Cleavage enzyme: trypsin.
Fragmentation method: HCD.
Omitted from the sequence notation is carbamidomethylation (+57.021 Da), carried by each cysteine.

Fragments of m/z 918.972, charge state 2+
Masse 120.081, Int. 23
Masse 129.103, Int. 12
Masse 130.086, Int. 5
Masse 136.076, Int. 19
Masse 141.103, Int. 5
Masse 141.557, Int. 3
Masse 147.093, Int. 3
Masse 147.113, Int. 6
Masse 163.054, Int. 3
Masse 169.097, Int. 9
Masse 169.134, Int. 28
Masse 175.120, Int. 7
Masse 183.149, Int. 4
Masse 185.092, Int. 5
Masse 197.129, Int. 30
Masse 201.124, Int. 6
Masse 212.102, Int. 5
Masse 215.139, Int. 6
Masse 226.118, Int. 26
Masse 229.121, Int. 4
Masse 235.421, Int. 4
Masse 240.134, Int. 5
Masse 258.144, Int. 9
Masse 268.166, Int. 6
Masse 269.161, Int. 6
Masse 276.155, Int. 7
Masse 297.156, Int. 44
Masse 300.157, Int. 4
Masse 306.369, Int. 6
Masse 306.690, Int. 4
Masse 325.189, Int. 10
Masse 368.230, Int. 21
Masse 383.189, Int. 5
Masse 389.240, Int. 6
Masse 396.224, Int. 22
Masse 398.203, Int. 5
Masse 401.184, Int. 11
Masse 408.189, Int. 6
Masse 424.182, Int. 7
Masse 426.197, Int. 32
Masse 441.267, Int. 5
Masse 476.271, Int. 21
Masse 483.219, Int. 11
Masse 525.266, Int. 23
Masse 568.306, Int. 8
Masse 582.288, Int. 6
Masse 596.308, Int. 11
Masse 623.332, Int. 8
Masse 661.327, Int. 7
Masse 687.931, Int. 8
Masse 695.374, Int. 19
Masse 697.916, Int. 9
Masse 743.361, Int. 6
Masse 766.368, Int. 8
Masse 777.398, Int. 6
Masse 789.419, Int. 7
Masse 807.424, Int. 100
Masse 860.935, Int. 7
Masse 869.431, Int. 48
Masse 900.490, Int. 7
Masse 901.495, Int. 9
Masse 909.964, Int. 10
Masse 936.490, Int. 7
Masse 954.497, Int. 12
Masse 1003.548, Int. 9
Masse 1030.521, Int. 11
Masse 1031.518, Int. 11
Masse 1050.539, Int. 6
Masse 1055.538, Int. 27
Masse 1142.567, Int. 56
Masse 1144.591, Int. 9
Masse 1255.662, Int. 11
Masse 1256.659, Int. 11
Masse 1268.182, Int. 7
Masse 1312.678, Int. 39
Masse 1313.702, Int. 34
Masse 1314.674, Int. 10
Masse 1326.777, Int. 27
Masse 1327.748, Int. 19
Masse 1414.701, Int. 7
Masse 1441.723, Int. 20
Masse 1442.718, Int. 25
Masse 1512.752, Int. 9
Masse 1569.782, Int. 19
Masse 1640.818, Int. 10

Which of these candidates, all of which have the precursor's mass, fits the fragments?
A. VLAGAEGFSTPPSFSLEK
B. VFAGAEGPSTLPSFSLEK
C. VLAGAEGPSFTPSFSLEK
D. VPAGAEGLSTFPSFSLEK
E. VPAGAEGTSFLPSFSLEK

Pick D, VPAGAEGLSTFPSFSLEK. Matched b and y fragment ions: 8 for A, 8 for B, 11 for C, 23 for D and 20 for E.

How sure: very high, 99%
What each peak is:
y1 147.113
y2 276.155
y3 389.240
y4 476.271
y7 807.424
y8 954.497
y9 1055.538
y10 1142.567
y11 1255.662
y12 1312.678
y13 1441.723
y14 1512.752
y15 1569.782
y16 1640.818
y17 2+ 869.431
b2 197.129
b3 268.166
b4 325.189
b5 396.224
b6 525.266
b7 582.288
b8 695.374
b11 1030.521
y1-H2O 129.103
y1-NH3 130.086
y2-H2O 258.144
y7-H2O 789.419
y8-H2O 936.490
a2 169.134
a5 368.230
parent-H2O 2+ 909.964
internal PA-CO 141.103
internal PA 169.097
internal PS 185.092
internal LS 201.124
internal PAG 226.118
internal PAGA 297.156
internal EGL 300.157
internal PAGAE 426.197
internal PAGAEG 483.219
Imm-F 120.081
b11 isotope 1031.518
y11 isotope 1256.659
y13 isotope 1442.718